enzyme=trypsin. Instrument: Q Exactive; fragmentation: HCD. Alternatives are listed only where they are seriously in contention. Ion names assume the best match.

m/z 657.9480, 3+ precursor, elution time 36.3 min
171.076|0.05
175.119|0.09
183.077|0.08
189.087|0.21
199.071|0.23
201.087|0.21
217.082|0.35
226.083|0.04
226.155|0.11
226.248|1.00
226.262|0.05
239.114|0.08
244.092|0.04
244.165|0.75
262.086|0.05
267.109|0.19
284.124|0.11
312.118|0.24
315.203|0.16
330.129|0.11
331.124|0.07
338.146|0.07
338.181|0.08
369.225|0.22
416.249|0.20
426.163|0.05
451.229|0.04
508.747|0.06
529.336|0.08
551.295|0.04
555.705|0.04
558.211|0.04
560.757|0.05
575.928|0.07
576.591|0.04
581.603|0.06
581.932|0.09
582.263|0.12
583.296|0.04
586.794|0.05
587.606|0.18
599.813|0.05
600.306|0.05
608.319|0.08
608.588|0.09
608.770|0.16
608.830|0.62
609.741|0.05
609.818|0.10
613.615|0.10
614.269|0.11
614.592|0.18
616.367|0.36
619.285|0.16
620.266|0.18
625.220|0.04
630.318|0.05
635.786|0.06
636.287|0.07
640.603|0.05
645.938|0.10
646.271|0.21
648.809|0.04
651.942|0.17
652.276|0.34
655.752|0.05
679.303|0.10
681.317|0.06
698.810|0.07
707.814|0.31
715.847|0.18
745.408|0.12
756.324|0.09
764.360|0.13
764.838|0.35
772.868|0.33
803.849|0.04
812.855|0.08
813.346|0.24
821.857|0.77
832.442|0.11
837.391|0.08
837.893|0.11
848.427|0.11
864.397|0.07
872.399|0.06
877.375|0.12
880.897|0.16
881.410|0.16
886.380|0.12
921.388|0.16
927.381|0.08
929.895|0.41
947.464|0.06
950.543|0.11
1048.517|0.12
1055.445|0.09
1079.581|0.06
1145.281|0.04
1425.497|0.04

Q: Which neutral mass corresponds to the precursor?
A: 1970.822 Da, found by subtracting 1.00728 from the m/z and multiplying the difference by 3.

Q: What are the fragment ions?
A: y2 at 244.165; y3 at 315.203; y4 at 416.249; y5 at 529.336; y6 at 616.367; y7 at 745.408; y8 at 832.442; y9 at 947.464; y11++ at 635.786; y12++ at 679.303; y13++ at 707.814; y14++ at 764.838; y15++ at 821.857; y16++ at 886.380; y17++ at 929.895; y17+++ at 620.266; b2 at 201.087; b3 at 330.129; b5 at 558.211; y2-H2O at 226.155; y10-H3PO4++ at 508.747; y11-H3PO4++ at 586.794; y12-H3PO4++ at 630.318; y13-H2O++ at 698.810; y14-H3PO4++ at 715.847; y14-NH3++ at 756.324; y15-H3PO4++ at 772.868; y15-H2O++ at 812.855; y15-NH3++ at 813.346; y16-H3PO4++ at 837.391; y16-H2O++ at 877.375; y17-NH3++ at 921.388; b2-H2O at 183.077; b3-H2O at 312.118; b4-H2O at 426.163; b13-H2O at 1425.497; prec-H2O+++ at 651.942; prec-NH3+++ at 652.276; internal SE-CO at 189.087; internal SE-H2O at 199.071; internal SE at 217.082; internal EN-H2O at 226.083; internal EN at 244.092; internal SEN at 331.124; y11++ 13C at 636.287; y16-H3PO4++ 13C at 837.893

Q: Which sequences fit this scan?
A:
1. (ac)-ASENNGSRS(ph)DSESITAPK, 90%
2. (ac)-ASENNGS(ph)RSDSESITAPK, 10%
These differ only in where the modification sits.